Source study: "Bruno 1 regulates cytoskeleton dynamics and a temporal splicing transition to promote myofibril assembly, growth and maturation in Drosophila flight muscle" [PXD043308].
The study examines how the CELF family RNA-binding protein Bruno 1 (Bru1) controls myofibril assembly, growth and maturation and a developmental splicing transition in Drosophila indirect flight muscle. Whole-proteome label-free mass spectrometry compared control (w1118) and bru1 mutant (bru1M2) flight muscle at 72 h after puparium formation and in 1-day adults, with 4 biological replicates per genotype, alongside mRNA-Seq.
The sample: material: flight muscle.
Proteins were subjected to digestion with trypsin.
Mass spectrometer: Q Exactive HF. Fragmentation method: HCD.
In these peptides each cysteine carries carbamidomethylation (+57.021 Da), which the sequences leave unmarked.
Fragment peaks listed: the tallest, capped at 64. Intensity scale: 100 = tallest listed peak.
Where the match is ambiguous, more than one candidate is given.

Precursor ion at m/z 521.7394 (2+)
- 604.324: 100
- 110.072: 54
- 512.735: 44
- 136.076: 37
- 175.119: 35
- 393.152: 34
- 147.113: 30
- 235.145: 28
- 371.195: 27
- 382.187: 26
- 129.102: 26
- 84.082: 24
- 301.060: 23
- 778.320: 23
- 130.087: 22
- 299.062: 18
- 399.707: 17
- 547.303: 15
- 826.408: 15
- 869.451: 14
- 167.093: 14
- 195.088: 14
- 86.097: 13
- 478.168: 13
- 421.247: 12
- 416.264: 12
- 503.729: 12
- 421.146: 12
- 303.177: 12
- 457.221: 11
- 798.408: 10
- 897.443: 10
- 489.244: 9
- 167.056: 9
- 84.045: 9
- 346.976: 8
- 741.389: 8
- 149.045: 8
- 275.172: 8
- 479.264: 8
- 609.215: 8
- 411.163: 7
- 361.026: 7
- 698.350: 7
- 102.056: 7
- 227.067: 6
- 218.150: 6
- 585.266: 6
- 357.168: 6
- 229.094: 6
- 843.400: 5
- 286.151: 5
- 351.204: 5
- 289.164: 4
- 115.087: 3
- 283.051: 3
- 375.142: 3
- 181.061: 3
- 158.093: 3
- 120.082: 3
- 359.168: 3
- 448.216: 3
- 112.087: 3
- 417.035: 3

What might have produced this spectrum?
1) EDGHGMIQR [confident]

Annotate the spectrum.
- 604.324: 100 y5
- 110.072: 54 imm H
- 512.735: 44 p-H2O++
- 136.076: 37 none
- 175.119: 35 y1
- 393.152: 34 none
- 147.113: 30 none
- 235.145: 28 none
- 371.195: 27 y6++
- 382.187: 26 none
- 129.102: 26 none
- 84.082: 24 none
- 301.060: 23 none
- 778.320: 23 none
- 130.087: 22 none
- 299.062: 18 none
- 399.707: 17 y7++
- 547.303: 15 y4
- 826.408: 15 none
- 869.451: 14 none
- 167.093: 14 internal GH-CO
- 195.088: 14 internal GH
- 86.097: 13 imm L/I
- 478.168: 13 b5-H2O
- 421.247: 12 none
- 416.264: 12 y3
- 503.729: 12 none
- 421.146: 12 b4-H2O
- 303.177: 12 y2
- 457.221: 11 y8++
- 798.408: 10 y7
- 897.443: 10 none
- 489.244: 9 none
- 167.056: 9 none
- 84.045: 9 imm E-H2O
- 346.976: 8 none
- 741.389: 8 y6
- 149.045: 8 none
- 275.172: 8 none
- 479.264: 8 none
- 609.215: 8 b6-H2O
- 411.163: 7 none
- 361.026: 7 none
- 698.350: 7 none
- 102.056: 7 a1
- 227.067: 6 b2-H2O
- 218.150: 6 none
- 585.266: 6 none
- 357.168: 6 none
- 229.094: 6 none
- 843.400: 5 none
- 286.151: 5 y2-NH3
- 351.204: 5 none
- 289.164: 4 none
- 115.087: 3 none
- 283.051: 3 none
- 375.142: 3 none
- 181.061: 3 none
- 158.093: 3 y1-NH3
- 120.082: 3 none
- 359.168: 3 none
- 448.216: 3 y8-H2O++
- 112.087: 3 imm R-NH3
- 417.035: 3 none
Likely interfering peptide: SDRPELAGAK (2+), giving y1 147.113, y2 218.150, y3 275.172, b3 359.168, b5 585.266, b6 698.350, b8 826.408, b9 897.443